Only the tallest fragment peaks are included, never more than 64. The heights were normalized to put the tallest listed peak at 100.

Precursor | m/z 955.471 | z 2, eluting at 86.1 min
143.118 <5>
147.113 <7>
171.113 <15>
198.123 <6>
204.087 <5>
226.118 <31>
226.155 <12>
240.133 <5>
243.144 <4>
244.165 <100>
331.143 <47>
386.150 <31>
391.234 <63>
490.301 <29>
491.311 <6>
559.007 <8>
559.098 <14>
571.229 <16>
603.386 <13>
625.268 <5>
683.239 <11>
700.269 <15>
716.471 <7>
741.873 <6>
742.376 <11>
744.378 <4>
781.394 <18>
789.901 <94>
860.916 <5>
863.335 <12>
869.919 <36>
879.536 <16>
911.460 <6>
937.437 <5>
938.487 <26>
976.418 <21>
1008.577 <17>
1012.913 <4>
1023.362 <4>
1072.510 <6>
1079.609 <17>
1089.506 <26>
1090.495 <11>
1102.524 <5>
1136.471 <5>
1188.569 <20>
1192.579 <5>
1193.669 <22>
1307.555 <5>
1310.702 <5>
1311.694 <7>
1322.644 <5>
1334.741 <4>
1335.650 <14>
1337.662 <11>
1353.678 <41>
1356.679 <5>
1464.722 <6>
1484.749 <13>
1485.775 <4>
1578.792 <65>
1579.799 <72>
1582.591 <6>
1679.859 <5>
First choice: VAC[Carbamidomethyl]PQC[Carbamidomethyl]NAEYLIVFPK selected as M+1 (0.90)
Protein's organism: Homo sapiens | Measured neutral mass: 1908.927 Da (M+1 peak) | Order not fixed by the main ion series: V1-A2, P4-Q5, C6-N7
Peaks accounted for: 143.118 a2; 147.113 y1; 171.113 b2; 198.123 int. PQ-CO; 226.118 int. PQ; 226.155 y2-H2O; 244.165 y2; 331.143 b3; 386.150 int. C[Carbamidomethyl]PQ; 391.234 y3; 490.301 y4; 571.229 int. PQC[Carbamidomethyl]NA; 603.386 y5; 700.269 int. PQC[Carbamidomethyl]NAE; 716.471 y6; 781.394 y13-NH3(2+); 789.901 y13(2+); 860.916 y14-H2O(2+); 869.919 y14(2+); 879.536 y7; 1008.577 y8; 1079.609 y9; 1353.678 y11; 1464.722 y12-NH3; 1578.792 y13; 1579.799 y13 isotope

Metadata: The specimen is from Homo sapiens. Sample details: strain: NB4; material: cells; medium: RPMI-1640; method: label-free nanoLC-MS/MS, Q Exactive, Top10 HCD. Digestion of the proteins employed trypsin. Fragmentation: HCD.